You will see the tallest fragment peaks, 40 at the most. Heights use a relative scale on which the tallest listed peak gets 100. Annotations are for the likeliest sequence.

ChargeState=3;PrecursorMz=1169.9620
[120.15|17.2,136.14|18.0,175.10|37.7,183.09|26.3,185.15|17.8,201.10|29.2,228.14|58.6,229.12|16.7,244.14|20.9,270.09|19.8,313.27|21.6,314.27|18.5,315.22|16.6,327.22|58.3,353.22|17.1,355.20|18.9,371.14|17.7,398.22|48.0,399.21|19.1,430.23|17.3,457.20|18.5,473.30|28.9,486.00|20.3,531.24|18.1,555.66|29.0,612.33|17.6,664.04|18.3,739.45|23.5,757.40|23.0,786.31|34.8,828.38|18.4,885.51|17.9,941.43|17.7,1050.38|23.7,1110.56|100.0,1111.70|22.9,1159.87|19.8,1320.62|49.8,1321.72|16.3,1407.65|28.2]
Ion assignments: y(1)+ at 175.10, y(4)+ at 473.30, y(7)+ at 786.31, y(8)+ at 885.51, y(11)+ at 1110.56, y(12)++ at 612.33, y(18)++ at 941.43, b(2)+ at 228.14, b(3)+ at 327.22, b(4)+ at 398.22, y(2)-H2O+ at 270.09, y(13)+ or b(13)-H2O+ at 1320.62, b(14)-H2O+ or y(14)+ at 1407.65, immonium F at 120.15, y(11)+ isotope at 1111.70
Top hit: LNVAPGLLNDAFISAMAEIC[Carbamidomethyl]SPLPGAVSLLNAIR [90%]
Modified residues: carbamidomethylation on C20; Chemical formula: C156H259N41O46S2; Precursor mass error: +0.4 ppm; Intensity explained: 52%; Bond coverage: 10 of 33; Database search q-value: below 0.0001; Precursor neutral mass: 3506.864 Da; Order not fixed by the main ion series: L1-N2, P5-M16, A17-P22, P24-A26, S28-L30, N31-I33

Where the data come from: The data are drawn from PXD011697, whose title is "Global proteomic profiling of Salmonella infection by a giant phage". The sample analysed here came from Salmonella phage SPN3US. Protease used: trypsin. Instrument: Orbitrap Fusion Lumos. Fragment masses are of low resolution, good to about 0.5 m/z.